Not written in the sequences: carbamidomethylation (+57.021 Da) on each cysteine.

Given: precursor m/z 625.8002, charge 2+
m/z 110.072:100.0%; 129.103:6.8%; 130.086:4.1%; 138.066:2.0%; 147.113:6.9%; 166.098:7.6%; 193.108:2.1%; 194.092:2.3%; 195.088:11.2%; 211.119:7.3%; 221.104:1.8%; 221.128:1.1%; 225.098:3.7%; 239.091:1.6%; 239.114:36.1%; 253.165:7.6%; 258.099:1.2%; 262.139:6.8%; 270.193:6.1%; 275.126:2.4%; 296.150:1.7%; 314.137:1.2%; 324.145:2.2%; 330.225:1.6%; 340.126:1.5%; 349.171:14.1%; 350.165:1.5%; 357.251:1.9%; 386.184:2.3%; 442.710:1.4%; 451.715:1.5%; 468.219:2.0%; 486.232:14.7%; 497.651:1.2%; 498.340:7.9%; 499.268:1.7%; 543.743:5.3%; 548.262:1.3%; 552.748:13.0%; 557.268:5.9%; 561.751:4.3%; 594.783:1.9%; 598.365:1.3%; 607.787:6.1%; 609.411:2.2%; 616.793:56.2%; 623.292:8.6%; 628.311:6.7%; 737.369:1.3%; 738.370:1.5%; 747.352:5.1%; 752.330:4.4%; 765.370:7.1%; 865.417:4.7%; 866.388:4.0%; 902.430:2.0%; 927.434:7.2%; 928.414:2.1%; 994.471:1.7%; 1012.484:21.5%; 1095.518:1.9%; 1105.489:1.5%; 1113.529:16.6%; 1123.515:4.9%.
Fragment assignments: y1 (147.113), y2 (262.139), y3 (349.171), y4 (486.232), y5 (623.292), y6 (752.330), y7 (865.417), y8 (1012.484), y9 (1113.529), y9 2+ (557.268), b2 (239.114), b3 (386.184), b4 (499.268), b5 (628.311), b6 (765.370), b7 (902.430), b7 2+ (451.715), b9 2+ (552.748), y1-H2O (129.103), y1-NH3 (130.086), y4-H2O (468.219), y8-H2O (994.471), y9-H2O (1095.518), y9-H2O 2+ (548.262), b2-H2O (221.104), b6-H2O (747.352), b7-H2O 2+ (442.710), b9-H2O 2+ (543.743), a2 (211.119), a6 (737.369), precursor-H2O 2+ (616.793), int HS (225.098), int HH (275.126), int HSD (340.126), Imm-H (110.072)
Assignment: HTFLQ[+0.9840]HHSDK (99%)
PTMs: deamidation on Q5
Theoretical neutral mass: 1249.5840 Da
Error: +1.5 ppm
Protein match: Platelet-derived growth factor receptor beta (PDGFRB, P09619)
Location: 698-707
Protein's organism: Homo sapiens
Measured neutral mass: 1249.586 Da

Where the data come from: Origin (species): Homo sapiens. Experimental condition: material: cells; extract: HLA class I bound peptides (immunoprecipitation); fraction: SCX fraction 3. Frag. method: HCD.